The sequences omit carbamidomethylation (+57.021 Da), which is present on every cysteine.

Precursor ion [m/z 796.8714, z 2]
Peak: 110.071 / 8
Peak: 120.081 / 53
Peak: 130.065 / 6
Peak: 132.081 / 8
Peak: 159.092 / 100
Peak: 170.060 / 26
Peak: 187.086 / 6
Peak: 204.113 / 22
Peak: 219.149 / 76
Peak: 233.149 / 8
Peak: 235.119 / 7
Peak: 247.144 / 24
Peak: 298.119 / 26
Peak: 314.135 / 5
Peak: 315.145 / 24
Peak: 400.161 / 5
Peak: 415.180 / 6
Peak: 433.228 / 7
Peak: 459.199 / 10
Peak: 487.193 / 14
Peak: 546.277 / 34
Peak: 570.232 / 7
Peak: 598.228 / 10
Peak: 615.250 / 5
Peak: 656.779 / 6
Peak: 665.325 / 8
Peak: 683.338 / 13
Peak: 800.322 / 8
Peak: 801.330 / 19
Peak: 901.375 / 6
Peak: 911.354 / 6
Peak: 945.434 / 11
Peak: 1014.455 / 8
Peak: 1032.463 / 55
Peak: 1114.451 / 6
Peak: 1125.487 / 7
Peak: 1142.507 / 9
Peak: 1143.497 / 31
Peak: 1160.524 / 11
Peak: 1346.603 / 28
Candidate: FVWQSFDHPTDTL
Assignment confidence: firm, 99%
Modifications: none
Monoisotopic mass: 1591.7307 Da
Error: -1.5 ppm
Explained intensity: 75%
Cleavages seen: 7 of 12
Specificity: one end was not made by the enzyme
Ions assigned: 110.07 imm. H; 120.08 imm. F; 159.09 imm. W; 219.15 a2; 233.15 y2; 235.12 int. HP; 247.14 b2; 314.14 int. PTD; 315.15 int. WQ; 400.16 int. FDH; 415.18 int. PTDT; 433.23 b3; 487.19 int. SFDH; 546.28 y5; 665.33 y6-H2O; 683.34 y6; 945.43 y8; 1014.46 y9-H2O; 1032.46 y9; 1142.51 y10-H2O; 1143.50 y10-NH3; 1160.52 y10; 1346.60 y11

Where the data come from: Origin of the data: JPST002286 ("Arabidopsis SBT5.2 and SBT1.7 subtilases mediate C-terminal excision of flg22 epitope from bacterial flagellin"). Experimental condition: organism: Arabidopsis thaliana; strain: Columbia; material: leaf apoplastic fluid; genotype: wild type; extract: Lys-C/trypsin digest. Digestion protease: trypsin. Recorded with HCD fragmentation (instrument: Q Exactive).